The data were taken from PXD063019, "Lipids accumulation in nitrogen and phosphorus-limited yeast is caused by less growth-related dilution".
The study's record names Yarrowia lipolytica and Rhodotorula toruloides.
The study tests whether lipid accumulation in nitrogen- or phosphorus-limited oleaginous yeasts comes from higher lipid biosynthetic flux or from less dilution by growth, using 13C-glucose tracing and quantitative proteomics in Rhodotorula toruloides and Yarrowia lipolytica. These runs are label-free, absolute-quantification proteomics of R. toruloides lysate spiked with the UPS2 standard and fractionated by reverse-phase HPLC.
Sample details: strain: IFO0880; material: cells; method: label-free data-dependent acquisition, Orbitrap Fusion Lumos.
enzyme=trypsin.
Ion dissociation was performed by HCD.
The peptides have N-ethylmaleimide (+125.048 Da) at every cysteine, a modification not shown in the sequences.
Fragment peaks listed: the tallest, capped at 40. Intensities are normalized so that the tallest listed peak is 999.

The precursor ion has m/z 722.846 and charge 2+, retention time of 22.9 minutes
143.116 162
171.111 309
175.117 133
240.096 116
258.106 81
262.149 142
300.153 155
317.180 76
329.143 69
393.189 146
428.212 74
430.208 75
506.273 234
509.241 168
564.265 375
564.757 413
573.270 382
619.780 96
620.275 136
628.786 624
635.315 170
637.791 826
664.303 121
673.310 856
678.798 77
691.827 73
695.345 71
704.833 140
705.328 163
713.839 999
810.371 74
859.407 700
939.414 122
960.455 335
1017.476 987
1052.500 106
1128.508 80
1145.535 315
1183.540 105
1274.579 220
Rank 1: VAEQGTHSELMSR, probability 99%
Intensity explained: 94%; Cleavages seen: 11 of 12
Marked peaks: y1 = 175.117, y2 = 262.149, y3 = 393.189, y4 = 506.273, y5 = 635.315, y7 = 859.407, y7++ = 430.208, y8 = 960.455, y9 = 1017.476, y9++ = 509.241, y10 = 1145.535, y10++ = 573.270, y11 = 1274.579, y11++ = 637.791, y12++ = 673.310, b2 = 171.111, b3 = 300.153, b4 = 428.212, b8 = 810.371, b9 = 939.414, b10 = 1052.500, b11 = 1183.540, y10-NH3 = 1128.508, y10-H2O++ = 564.265, y10-NH3++ = 564.757, y11-H2O++ = 628.786, y12-H2O++ = 664.303, b7-H2O = 705.328, a2 = 143.116, precursor-H2O++ = 713.839, internal EQ-H2O = 240.096, internal EQ = 258.106, internal AEQ = 329.143